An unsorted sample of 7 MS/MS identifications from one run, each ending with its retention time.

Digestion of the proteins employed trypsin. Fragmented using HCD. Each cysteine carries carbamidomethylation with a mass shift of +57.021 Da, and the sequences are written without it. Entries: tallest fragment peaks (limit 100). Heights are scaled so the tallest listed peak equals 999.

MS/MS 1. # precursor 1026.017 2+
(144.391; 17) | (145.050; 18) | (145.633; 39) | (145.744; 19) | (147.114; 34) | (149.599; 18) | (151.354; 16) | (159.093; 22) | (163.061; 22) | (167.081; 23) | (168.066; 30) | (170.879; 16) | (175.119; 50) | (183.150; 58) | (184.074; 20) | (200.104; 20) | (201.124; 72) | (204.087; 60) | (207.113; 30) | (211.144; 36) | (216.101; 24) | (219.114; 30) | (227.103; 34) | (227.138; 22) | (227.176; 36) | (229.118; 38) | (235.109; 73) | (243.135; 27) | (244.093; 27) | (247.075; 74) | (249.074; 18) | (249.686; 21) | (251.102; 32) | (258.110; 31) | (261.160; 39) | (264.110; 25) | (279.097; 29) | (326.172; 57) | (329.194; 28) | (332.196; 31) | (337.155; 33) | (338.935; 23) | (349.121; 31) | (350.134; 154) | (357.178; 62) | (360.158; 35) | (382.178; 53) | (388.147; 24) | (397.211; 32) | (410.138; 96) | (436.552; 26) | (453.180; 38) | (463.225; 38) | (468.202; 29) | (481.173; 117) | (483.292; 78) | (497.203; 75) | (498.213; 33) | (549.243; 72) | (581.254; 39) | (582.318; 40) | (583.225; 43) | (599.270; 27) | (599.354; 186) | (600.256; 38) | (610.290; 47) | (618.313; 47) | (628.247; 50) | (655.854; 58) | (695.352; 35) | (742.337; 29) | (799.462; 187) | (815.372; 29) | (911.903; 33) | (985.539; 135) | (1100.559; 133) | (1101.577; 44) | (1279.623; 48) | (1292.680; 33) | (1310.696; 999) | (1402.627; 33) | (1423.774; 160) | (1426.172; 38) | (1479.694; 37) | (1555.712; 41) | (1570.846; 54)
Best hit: MDYAFLPIDADSIPEVVR (confidence 0.99)
Fragment assignments: {"175.119": "y1", "183.150": "int LP-28", "201.124": "int SI", "207.113": "int YA-28", "211.144": "int LP", "219.114": "int AF", "227.103": "int PE", "229.118": "int ID", "235.109": "int YA", "247.075": "b2", "251.102": "int DY-28", "261.160": "int FL", "279.097": "int DY", "326.172": "int PID", "332.196": "int AFL", "350.134": "int DYA", "382.178": "int YAF", "397.211": "int PIDA", "410.138": "b3", "453.180": "a4", "481.173": "b4", "497.203": "int DYAF", "582.318": "y5-17", "599.270": "int PIDADS", "599.354": "y5", "628.247": "b5", "655.854": "y12^2", "799.462": "y7", "985.539": "y9", "1100.559": "y10", "1292.680": "y12-18", "1310.696": "y12", "1423.774": "y13", "1570.846": "y14"}
tR = 78.0 min

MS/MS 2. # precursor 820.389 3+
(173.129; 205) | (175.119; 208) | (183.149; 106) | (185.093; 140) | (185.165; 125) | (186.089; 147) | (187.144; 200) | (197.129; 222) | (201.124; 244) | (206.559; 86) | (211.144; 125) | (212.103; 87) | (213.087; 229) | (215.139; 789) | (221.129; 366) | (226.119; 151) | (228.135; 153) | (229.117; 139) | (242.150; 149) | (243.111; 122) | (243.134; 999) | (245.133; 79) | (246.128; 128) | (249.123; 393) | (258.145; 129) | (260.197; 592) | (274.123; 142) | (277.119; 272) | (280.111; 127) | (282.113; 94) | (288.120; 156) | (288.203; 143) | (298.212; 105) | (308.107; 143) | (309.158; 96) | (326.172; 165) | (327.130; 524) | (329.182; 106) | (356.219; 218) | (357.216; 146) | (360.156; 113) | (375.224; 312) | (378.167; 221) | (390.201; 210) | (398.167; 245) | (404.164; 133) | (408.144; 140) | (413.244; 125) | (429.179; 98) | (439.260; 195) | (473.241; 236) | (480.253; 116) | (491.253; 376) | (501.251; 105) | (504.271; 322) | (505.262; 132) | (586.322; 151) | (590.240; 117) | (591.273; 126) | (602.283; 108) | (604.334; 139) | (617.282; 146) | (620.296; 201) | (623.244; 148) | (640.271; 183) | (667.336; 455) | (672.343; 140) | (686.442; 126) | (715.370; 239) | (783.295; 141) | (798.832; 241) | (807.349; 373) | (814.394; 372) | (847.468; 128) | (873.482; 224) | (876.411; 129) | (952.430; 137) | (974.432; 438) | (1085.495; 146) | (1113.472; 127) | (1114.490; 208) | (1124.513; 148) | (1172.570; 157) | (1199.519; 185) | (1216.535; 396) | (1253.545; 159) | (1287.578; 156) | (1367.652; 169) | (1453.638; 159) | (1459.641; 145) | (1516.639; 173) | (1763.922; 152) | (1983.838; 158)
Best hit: IELTFELPDNANQCFYEDLK (confidence 0.99)
Fragment assignments: {"215.139": "a2", "243.134": "b2", "260.197": "y2", "326.172": "int LPD", "327.130": "int PDN", "356.219": "b3", "357.216": "y3-18", "360.156": "int TFE-18", "375.224": "y3", "378.167": "int TFE", "390.201": "int FEL", "398.167": "int PDNA", "439.260": "b4-18", "491.253": "int ELTF", "504.271": "y4", "586.322": "b5-18", "604.334": "b5", "640.271": "int PDNANQ", "667.336": "y5", "715.370": "b6-18", "798.832": "y13-17^2", "807.349": "y13^2", "814.394": "y6", "974.432": "y7", "1172.570": "b10", "1199.519": "y9-17", "1216.535": "y9", "1287.578": "y10", "1516.639": "y12"}
tR = 74.9 min

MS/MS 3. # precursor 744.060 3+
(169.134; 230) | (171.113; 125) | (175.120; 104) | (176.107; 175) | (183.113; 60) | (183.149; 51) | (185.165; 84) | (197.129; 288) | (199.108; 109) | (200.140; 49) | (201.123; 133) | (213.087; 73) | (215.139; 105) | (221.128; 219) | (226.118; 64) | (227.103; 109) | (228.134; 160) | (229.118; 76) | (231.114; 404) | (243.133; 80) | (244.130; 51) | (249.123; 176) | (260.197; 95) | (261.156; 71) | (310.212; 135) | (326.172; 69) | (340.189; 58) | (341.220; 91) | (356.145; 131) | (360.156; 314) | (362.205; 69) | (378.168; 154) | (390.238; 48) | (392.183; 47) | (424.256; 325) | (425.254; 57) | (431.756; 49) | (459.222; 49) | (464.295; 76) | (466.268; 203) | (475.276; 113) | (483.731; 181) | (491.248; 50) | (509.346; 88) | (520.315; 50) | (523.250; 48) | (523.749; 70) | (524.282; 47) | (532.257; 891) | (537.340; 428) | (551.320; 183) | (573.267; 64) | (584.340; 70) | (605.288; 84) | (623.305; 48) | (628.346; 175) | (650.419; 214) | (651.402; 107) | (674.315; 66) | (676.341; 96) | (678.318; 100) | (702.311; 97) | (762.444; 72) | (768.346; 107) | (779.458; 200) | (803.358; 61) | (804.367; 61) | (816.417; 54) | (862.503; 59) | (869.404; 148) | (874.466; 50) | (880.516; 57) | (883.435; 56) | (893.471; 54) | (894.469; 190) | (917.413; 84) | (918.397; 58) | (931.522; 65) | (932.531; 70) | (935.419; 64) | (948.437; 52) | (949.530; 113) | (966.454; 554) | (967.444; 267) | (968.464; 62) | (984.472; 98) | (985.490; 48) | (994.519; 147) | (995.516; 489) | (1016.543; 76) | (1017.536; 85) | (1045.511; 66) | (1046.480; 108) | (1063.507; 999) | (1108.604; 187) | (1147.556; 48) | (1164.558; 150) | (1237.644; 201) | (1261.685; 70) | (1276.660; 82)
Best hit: PVLNILETSVTPPTYNETNK (confidence 0.99)
Fragment assignments: {"169.134": "a2", "171.113": "int TP-28", "183.113": "int VT-18", "197.129": "b2", "199.108": "int TP", "200.140": "int LN-28", "201.123": "int VT", "215.139": "int LE-28", "228.134": "int LN", "243.133": "int LE", "244.130": "y2-17", "261.156": "y2", "310.212": "b3", "341.220": "int LNI", "362.205": "y3", "424.256": "b4", "459.222": "int PPTY", "483.731": "y8^2", "491.248": "y4", "509.346": "a5", "520.315": "b5-17", "523.250": "y9-18^2", "523.749": "y9-17^2", "532.257": "y9^2", "537.340": "b5", "573.267": "int PPTYN", "605.288": "y5", "623.305": "y11-18^2", "650.419": "b6", "702.311": "int PPTYNE", "762.444": "b7-17", "768.346": "y6", "779.458": "b7", "862.503": "b8-18", "869.404": "y7", "880.516": "b8", "948.437": "y8-18", "949.530": "b9-18", "966.454": "y8", "1017.536": "y18^2", "1045.511": "y9-18", "1046.480": "y9-17", "1063.507": "y9", "1164.558": "y10"}
tR = 61.3 min

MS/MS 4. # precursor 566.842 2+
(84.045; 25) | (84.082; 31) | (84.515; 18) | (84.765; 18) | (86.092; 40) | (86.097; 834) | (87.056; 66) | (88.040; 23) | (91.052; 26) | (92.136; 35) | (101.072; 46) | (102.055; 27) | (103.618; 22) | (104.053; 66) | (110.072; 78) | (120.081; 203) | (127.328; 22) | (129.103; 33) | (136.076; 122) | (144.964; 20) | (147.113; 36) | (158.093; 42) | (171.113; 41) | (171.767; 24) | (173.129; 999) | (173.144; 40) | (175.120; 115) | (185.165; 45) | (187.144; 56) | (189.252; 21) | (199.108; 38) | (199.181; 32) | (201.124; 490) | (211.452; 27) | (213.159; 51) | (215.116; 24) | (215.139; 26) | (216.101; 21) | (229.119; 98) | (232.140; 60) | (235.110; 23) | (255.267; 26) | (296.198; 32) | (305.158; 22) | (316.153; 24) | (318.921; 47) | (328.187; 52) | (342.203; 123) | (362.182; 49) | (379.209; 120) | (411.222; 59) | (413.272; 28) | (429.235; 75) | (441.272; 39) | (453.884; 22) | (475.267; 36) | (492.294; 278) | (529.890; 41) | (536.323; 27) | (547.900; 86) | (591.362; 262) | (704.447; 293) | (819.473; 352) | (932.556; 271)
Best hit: SLLDLVIFGR (confidence 0.99)
Fragment assignments: {"86.097": "immonium L/I", "88.040": "immonium D", "120.081": "immonium F", "158.093": "y1-17", "173.129": "a2", "175.120": "y1", "185.165": "int LV-28", "201.124": "b2", "213.159": "int LV", "215.116": "y2-17", "229.119": "int LD", "232.140": "y2", "296.198": "b3-18", "328.187": "int DLV", "342.203": "int LLD", "362.182": "y3-17", "379.209": "y3", "411.222": "b4-18", "429.235": "b4", "441.272": "int LDLV", "475.267": "y4-17", "492.294": "y4", "591.362": "y5", "704.447": "y6", "819.473": "y7", "932.556": "y8"}
tR = 85.9 min

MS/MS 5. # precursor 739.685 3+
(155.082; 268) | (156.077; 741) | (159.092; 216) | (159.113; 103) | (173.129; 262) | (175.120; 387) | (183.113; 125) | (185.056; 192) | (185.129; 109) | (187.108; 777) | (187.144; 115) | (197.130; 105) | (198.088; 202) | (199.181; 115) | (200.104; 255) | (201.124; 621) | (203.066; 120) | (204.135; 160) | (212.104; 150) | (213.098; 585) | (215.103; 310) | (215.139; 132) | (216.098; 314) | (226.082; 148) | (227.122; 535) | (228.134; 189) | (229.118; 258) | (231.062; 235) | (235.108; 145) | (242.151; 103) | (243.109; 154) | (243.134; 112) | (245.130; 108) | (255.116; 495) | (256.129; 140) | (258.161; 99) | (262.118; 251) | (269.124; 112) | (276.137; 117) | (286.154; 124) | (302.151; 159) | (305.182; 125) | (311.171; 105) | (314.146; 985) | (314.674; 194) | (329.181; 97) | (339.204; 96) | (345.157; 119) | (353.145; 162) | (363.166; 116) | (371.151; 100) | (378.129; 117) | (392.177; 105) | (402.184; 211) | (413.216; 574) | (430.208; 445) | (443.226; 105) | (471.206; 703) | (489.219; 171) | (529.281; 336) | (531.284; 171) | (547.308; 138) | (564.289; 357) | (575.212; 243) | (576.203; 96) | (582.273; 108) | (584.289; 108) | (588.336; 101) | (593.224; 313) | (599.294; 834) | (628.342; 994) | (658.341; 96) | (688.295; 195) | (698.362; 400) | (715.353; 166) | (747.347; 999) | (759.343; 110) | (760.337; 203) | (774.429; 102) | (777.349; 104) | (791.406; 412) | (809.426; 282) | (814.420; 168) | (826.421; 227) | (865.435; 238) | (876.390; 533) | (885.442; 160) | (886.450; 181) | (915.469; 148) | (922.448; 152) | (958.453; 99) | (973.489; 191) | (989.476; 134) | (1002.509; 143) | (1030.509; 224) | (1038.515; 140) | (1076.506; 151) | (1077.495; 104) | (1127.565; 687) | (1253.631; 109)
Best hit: DDFNTLAAQNPGFQVWVTGH (confidence 0.99)
Fragment assignments: {"156.077": "y1", "159.092": "immonium W", "203.066": "a2", "213.098": "y2", "231.062": "b2", "269.124": "int NPG", "302.151": "int PGF", "311.171": "int NTL-18", "314.146": "y3", "329.181": "int NTL", "345.157": "int FNT-18", "363.166": "int FNT", "378.129": "b3", "413.216": "y4", "430.208": "int PGFQ", "529.281": "int PGFQV", "564.289": "y10^2", "575.212": "b5-18", "593.224": "b5", "599.294": "y5", "688.295": "b6-18", "698.362": "y6", "715.353": "int PGFQVW", "777.349": "b7", "826.421": "y7", "973.489": "y8", "1030.509": "y9", "1127.565": "y10"}
tR = 72.9 min

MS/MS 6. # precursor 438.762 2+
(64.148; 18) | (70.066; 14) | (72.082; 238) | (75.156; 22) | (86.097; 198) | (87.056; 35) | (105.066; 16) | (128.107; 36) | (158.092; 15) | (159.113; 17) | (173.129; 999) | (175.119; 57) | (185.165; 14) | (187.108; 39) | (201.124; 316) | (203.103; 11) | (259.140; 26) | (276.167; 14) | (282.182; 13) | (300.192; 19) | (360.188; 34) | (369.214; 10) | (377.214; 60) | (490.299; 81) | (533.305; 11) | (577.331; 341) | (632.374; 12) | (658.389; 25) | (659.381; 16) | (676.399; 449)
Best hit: SIVSLTTR (confidence 0.99)
Fragment assignments: {"72.082": "immonium V", "86.097": "immonium L/I", "158.092": "y1-17", "159.113": "int VS-28", "173.129": "a2", "175.119": "y1", "187.108": "int VS", "201.124": "b2", "203.103": "int TT", "259.140": "y2-17", "276.167": "y2", "282.182": "b3-18", "300.192": "b3", "360.188": "y3-17", "369.214": "b4-18", "377.214": "y3", "490.299": "y4", "577.331": "y5", "658.389": "y6-18", "676.399": "y6"}
tR = 27.7 min

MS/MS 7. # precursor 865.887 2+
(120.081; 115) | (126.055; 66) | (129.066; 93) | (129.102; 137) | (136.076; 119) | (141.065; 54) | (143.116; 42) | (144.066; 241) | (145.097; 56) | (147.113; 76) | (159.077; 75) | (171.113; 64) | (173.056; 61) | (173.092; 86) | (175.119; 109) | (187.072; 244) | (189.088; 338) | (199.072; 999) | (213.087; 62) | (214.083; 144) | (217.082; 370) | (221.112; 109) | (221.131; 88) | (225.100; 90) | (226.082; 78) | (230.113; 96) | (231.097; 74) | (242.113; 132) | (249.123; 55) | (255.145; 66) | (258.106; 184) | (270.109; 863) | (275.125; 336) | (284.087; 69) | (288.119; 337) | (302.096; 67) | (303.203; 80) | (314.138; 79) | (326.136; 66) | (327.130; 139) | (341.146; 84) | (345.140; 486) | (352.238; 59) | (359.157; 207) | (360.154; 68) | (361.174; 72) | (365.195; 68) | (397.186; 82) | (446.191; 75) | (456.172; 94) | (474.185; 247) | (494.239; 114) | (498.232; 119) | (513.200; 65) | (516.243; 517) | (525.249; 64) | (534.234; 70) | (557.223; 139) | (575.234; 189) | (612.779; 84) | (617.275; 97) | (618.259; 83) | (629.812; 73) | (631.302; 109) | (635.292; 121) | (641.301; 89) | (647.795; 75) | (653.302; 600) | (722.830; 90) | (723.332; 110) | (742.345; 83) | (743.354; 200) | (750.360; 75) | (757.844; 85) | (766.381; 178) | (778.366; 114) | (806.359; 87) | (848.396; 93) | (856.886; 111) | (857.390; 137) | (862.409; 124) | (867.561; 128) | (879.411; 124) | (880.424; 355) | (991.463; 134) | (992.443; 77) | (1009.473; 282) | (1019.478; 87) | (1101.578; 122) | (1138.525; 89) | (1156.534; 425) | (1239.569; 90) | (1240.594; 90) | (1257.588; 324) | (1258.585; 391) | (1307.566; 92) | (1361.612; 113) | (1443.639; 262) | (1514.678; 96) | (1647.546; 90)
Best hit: DTAGETFENIHHSATT (confidence 0.99)
Fragment assignments: {"120.081": "immonium F", "129.066": "int AG", "141.065": "int SA-18", "145.097": "int TA-28", "159.077": "int SA", "173.092": "int TA", "187.072": "int GE", "189.088": "a2", "199.072": "b2-18", "213.087": "int ET-18", "217.082": "b2", "221.112": "y2", "221.131": "int TF-28", "225.100": "int HS", "230.113": "int TAG", "231.097": "int ET", "249.123": "int TF", "258.106": "int AGE", "270.109": "b3-18", "275.125": "int HH", "288.119": "b3", "327.130": "b4-18", "345.140": "b4", "359.157": "int TAGE", "361.174": "y4-18", "365.195": "int NIH", "397.186": "int HSAT", "446.191": "a5", "456.172": "b5-18", "474.185": "b5", "494.239": "int ENIH", "498.232": "y5-18", "516.243": "y5", "557.223": "b6-18", "575.234": "b6", "635.292": "y6-18", "653.302": "y6", "757.844": "y14^2", "766.381": "y7", "806.359": "b15^2", "856.886": "prec-18^2", "857.390": "prec-18^2 13C", "862.409": "y8-18", "880.424": "y8", "991.463": "y9-18", "992.443": "y9-17", "1009.473": "y9", "1138.525": "y10-18", "1156.534": "y10", "1239.569": "y11-18", "1257.588": "y11", "1258.585": "y11 13C", "1443.639": "y13", "1514.678": "y14"}
tR = 29.3 min